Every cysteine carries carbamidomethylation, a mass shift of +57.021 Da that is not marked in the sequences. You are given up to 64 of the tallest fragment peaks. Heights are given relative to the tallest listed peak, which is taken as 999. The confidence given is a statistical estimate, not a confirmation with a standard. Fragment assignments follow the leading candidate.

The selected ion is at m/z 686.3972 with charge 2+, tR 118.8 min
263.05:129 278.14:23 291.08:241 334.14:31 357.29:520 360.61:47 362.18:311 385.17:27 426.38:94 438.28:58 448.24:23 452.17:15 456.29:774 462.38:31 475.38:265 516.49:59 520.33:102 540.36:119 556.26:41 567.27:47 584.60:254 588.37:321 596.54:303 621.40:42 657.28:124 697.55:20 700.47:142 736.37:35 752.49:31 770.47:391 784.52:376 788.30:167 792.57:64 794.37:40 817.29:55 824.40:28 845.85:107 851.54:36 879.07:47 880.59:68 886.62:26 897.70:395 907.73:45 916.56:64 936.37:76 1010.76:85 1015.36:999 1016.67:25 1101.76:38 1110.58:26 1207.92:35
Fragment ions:
y3 +PLK 357.29
y4 +V 456.29
y5 +Q 584.60
y6 +L 697.55
y7 +S 784.52
y8 +L 897.70
y9 +L 1010.76
b2 +[Formyl]-DF 291.08
b3 +A 362.18
b4 +L 475.38
b5 +L 588.37
b7 +SL 788.30
b8 +Q 916.56
b9 +V 1015.36
y4-H2O 438.28
y5-NH3 567.27
y8-NH3 880.59
b6-H2O 657.28
b7-H2O 770.47
a2 263.05
a3 334.14
Assignment: [Formyl]-DFALLSLQVPLK
Reliability: 0.85
Competing matches: another sequence or form - 0.15
Calculated monoisotopic mass: 1370.7810 Da
Precursor error: -0.8 ppm
Explained intensity: 76%
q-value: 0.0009
Residues the ladder does not order: D1-F2, P10-K12

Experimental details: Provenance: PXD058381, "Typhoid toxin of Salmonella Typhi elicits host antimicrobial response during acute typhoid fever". In terms of species, the sample is from Homo sapiens. The sample was digested using trypsin. The fragmentation method was CID, and the measurements were made on LTQ Orbitrap Elite. Fragments were measured at unit resolution, so match them within 0.5 m/z.